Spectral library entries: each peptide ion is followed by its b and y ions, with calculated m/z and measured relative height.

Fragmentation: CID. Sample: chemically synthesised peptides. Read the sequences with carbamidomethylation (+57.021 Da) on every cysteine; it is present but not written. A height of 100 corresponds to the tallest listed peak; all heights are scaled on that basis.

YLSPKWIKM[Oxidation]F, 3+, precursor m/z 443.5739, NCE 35
166.086 | 11 [y1]; 277.155 | 26 [b2];
277.654 | 13 [y4(2+)]; 295.171 | 2 [b5(2+)];
313.122 | 7 [y2]; 364.187 | 3 [b3];
370.694 | 10 [y5(2+)]; 388.211 | 3 [b6(2+)];
434.741 | 22 [y6(2+)]; 483.267 | 8 [y7(2+)];
508.800 | 3 [b8(2+)]; 526.784 | 100 [y8(2+)];
554.301 | 3 [y4]; 582.318 | 35 [b9(2+)];
583.326 | 35 [y9(2+)]; 589.334 | 2 [b5];
740.380 | 4 [y5]

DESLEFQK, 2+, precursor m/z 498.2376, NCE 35
147.113 | 2 [y1]; 245.077 | 40 [b2];
275.171 | 2 [y2]; 332.109 | 10 [b3];
376.203 | 2 [y6(2+)]; 422.240 | 14 [y3];
440.724 | 1 [y7(2+)]; 445.193 | 4 [b4];
551.282 | 29 [y4]; 574.235 | 8 [b5];
664.366 | 18 [y5]; 721.304 | 3 [b6];
751.398 | 100 [y6]; 849.362 | 10 [b7]

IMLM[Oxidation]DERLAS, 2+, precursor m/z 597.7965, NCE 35
245.132 | 5 [b2]; 358.216 | 2 [b3];
446.272 | 5 [y4]; 453.215 | 9 [b7(2+)];
475.734 | 16 [y8(2+)]; 505.251 | 5 [b4];
509.757 | 31 [b8(2+)]; 541.254 | 11 [y9(2+)];
545.275 | 100 [b9(2+)]; 575.315 | 12 [y5];
620.278 | 6 [b5]; 690.342 | 14 [y6];
749.321 | 2 [b6]; 837.377 | 8 [y7];
905.422 | 7 [b7]; 950.461 | 15 [y8];
1018.506 | 8 [b8]; 1081.502 | 3 [y9];
1089.543 | 1 [b9]

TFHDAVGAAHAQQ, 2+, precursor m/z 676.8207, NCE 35
275.135 | 5 [y2]; 346.172 | 2 [y3];
386.182 | 13 [b3]; 400.190 | 1 [b8(2+)];
483.231 | 13 [y4]; 484.233 | 3 [y10(2+)];
501.209 | 13 [b4]; 504.238 | 5 [b10(2+)];
539.757 | 11 [b11(2+)]; 552.763 | 100 [y11(2+)];
554.268 | 17 [y5]; 572.246 | 21 [b5];
603.786 | 52 [b12(2+)]; 625.305 | 7 [y6];
626.297 | 7 [y12(2+)]; 671.315 | 3 [b6];
682.327 | 13 [y7]; 728.336 | 6 [b7];
781.395 | 20 [y8]; 799.373 | 13 [b8];
852.432 | 20 [y9]; 870.410 | 14 [b9];
967.459 | 25 [y10]; 1007.469 | 11 [b10];
1078.506 | 21 [b11]; 1104.518 | 6 [y11];
1206.565 | 6 [b12]

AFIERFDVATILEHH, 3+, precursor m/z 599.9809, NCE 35
219.113 | 9 [b2]; 268.135 | 3 [y4(2+)];
293.136 | 6 [y2]; 324.677 | 7 [y5(2+)];
332.197 | 2 [b3]; 375.201 | 16 [y6(2+)];
410.719 | 14 [y7(2+)]; 422.178 | 19 [y3];
440.222 | 9 [b7(2+)]; 460.253 | 8 [y8(2+)];
461.239 | 2 [b4]; 489.756 | 12 [b8(2+)];
517.767 | 5 [y9(2+)]; 525.274 | 13 [b9(2+)];
535.262 | 95 [y4]; 575.798 | 10 [b10(2+)];
617.341 | 4 [b5]; 632.340 | 5 [b11(2+)];
648.346 | 38 [y5]; 669.352 | 5 [y11(2+)];
688.882 | 4 [b12(2+)]; 733.873 | 25 [y12(2+)];
749.394 | 58 [y6]; 753.404 | 2 [b13(2+)];
764.409 | 3 [b6]; 790.415 | 100 [y13(2+)];
820.431 | 22 [y7]; 821.933 | 27 [b14(2+)];
863.949 | 4 [y14(2+)]; 879.436 | 27 [b7];
919.500 | 2 [y8]; 978.504 | 25 [b8];
1034.526 | 1 [y9]; 1049.542 | 22 [b9];
1150.589 | 13 [b10]; 1263.673 | 3 [b11]